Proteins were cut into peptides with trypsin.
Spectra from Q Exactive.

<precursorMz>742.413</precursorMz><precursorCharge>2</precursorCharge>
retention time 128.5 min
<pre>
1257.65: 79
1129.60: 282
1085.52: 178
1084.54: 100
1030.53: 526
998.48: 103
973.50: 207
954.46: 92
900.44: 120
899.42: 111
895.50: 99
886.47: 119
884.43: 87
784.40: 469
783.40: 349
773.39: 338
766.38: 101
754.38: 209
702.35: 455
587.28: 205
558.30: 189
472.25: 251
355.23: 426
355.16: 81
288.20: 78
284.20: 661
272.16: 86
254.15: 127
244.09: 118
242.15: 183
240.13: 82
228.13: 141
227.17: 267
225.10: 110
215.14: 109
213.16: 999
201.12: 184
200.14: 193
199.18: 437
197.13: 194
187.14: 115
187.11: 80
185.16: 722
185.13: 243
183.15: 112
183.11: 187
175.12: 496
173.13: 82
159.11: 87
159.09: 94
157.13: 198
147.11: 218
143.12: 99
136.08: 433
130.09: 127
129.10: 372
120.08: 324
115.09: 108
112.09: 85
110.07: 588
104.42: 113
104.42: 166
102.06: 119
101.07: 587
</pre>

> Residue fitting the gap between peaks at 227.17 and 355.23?
The interval measures 128.06 and matches glutamine (Q), residue mass 128.06.

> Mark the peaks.
175.12 is y1 +R | 558.30 is y5 | 702.35 is y7 +GS | 773.39 is y8 +A | 886.47 is y9 +L | 973.50 is y10 +S | 1030.53 is y11 +G | 1129.60 is y12 +V | 1257.65 is y13 +Q | 227.17 is b2 +II | 355.23 is b3 +Q | 199.18 is a2 | 242.15 is internal LAG | 254.15 is internal SLA-H2O | 272.16 is internal SLA | 101.07 is imm. Q | 112.09 is imm. R-NH3

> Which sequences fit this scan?
* IIQVGSLAGSPTANR 99%
Probable second peptide in the scan: VLALSVDPVDSHTK, 2+, precursor 740.91. Ions: 147.11 is y1 | 213.16 is b2 | 284.20 is b3 | 472.25 is y4 | 587.28 is y5 | 783.40 is y7